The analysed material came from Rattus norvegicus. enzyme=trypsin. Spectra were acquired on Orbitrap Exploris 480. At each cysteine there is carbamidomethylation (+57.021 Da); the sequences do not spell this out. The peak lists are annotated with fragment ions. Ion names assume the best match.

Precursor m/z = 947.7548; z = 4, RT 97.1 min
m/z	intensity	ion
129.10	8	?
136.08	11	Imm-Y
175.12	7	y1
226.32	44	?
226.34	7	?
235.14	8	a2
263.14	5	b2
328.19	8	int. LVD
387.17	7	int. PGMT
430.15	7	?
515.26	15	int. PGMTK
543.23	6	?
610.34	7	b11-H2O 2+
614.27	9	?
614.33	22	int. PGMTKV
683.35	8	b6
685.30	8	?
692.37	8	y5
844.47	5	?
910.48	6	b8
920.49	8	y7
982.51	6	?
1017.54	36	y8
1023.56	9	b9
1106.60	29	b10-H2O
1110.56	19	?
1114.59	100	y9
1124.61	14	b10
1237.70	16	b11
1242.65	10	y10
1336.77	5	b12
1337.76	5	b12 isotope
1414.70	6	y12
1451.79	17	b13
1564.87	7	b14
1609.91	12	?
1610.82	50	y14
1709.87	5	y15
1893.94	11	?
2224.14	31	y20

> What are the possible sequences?
VYSPHVLNLTLVDLPGMTKVPVGDQPPDIEFQIR [0.99]

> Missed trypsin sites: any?
1; cleavage was missed after K19.

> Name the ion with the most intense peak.
Peak m/z 1114.59 -> y9: the last 9 residues (PPDIEFQIR), charge 1+.

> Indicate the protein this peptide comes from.
Dynamin-1 (Dnm1, P21575), residues 124 to 157.